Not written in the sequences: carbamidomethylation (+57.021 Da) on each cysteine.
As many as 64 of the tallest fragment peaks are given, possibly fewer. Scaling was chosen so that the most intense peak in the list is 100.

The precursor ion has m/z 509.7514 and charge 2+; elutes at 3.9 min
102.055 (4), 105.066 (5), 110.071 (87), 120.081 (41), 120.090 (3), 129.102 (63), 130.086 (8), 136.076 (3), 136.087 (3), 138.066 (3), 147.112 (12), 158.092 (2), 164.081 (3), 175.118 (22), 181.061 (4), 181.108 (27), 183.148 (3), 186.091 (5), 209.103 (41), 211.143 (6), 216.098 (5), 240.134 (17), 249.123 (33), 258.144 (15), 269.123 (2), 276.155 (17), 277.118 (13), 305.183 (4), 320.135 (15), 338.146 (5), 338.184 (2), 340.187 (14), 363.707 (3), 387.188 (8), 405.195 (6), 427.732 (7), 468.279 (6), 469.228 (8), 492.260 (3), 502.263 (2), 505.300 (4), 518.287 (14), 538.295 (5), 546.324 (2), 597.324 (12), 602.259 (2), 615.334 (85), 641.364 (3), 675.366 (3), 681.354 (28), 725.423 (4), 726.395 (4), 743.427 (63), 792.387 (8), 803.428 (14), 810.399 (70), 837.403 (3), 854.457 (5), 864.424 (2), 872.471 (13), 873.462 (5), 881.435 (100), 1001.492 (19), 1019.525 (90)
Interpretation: HAEYTLER
Estimated confidence: 0.99
Molecular formula: C44H67N13O15
Monoisotopic mass: 1017.4880 Da
Error: +0.3 ppm
Order not fixed by the main ion series: L6-E7
Fragment ions:
- 175.12: y1 +R
- 518.29: y4 +TLE
- 681.35: y5 +Y
- 810.40: y6 +E
- 881.44: y7 +A
- 209.10: b2 +HA
- 338.15: b3 +E
- 602.26: b5 +YT
- 158.09: y1-NH3
- 792.39: y6-H2O
- 320.14: b3-H2O
- 181.11: a2
- 102.06: E immonium
- 110.07: H immonium
- 136.08: Y immonium
Likely co-fragmented peptide: FEKPLEEK [z=2] - y1 147.11, y2 276.16, b2 277.12, y3 405.20, b4 502.26, y5 615.33, y6 743.43, y7 872.47

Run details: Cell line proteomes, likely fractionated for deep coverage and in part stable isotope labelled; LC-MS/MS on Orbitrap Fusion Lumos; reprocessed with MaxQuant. Proteolysis: trypsin. Instrument for these spectra: Orbitrap Fusion Lumos.